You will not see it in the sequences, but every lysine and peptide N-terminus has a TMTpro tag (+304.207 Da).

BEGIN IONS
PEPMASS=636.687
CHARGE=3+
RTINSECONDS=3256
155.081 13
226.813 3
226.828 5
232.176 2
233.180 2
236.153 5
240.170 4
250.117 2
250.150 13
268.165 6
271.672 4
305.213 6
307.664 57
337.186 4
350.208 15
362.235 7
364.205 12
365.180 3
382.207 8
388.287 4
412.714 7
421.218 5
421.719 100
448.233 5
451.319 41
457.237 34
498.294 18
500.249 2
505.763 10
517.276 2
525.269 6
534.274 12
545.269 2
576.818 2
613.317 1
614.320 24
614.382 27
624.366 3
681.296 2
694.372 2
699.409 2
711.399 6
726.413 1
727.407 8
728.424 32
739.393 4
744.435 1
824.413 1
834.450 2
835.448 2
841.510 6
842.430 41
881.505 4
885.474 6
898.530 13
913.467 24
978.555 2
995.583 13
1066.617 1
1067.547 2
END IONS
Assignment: GHDIDAPGLNYK
Probability: 0.99
Molecular formula: C73[13C]14H136N18[15N]4O25
Monoisotopic mass: 1907.0398 Da
Matched intensity: 87%
Bond coverage: 11 of 11
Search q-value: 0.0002
Precursor neutral mass: 1907.039 Da
Residues the ladder does not order: none
Fragment matches:
155.08  internal-PG
250.15  b2++
268.17  internal-PGL
305.21  whole tag
307.66  b3++
362.24  b1
364.21  b4++
382.21  internal-PGLN
412.71  b5-H2O++
421.72  b5++
448.23  b6-H2O++
451.32  y1
457.24  b6++
498.29  y6++
505.76  b7++
525.27  b8-H2O++
534.27  b8++
545.27  internal-PGLNY
614.32  b3
614.38  y2
699.41  a4
711.40  y3-NH3
727.41  b4
728.42  y3
824.41  b5-H2O
841.51  y4
842.43  b5
881.51  y5-NH3
885.47  a6
898.53  y5
913.47  b6
978.56  y6-NH3
995.58  y6
1066.62  y7
1067.55  b8

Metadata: The sample was digested using trypsin. The spectra were recorded on Orbitrap Fusion Lumos.